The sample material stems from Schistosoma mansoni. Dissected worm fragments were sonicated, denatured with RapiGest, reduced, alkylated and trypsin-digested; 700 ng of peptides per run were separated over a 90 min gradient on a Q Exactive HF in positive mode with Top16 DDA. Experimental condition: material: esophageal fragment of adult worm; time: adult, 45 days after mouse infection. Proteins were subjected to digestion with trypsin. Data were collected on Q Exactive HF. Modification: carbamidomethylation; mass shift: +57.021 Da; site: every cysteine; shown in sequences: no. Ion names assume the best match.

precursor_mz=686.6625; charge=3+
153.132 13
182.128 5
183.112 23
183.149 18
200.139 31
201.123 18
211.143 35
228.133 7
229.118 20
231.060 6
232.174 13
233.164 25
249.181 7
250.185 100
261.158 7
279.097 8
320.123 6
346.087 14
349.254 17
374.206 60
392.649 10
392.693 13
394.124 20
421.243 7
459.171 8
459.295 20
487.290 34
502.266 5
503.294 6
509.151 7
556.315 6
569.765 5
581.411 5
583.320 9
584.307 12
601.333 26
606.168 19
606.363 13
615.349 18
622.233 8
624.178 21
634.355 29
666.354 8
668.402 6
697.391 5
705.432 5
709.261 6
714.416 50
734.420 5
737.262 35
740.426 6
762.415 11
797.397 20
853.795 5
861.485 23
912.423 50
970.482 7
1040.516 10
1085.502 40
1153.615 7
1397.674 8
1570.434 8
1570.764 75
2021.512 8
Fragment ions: 503.294 [y5] | 666.354 [y6] | 797.397 [y7] | 912.423 [y8] | 1040.516 [y9] | 1153.615 [y10] | 1397.674 [y12] | 320.123 [b3]
Assignment: DGFIDIEDLKDMYASLGR, 0.90
PTMs: none
Monoisotopic mass: 2056.9776 Da
Share of listed intensity explained: 10%
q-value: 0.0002
Stretches of unproven order: D1-F3, I4-I6, E7-D8, A14-R18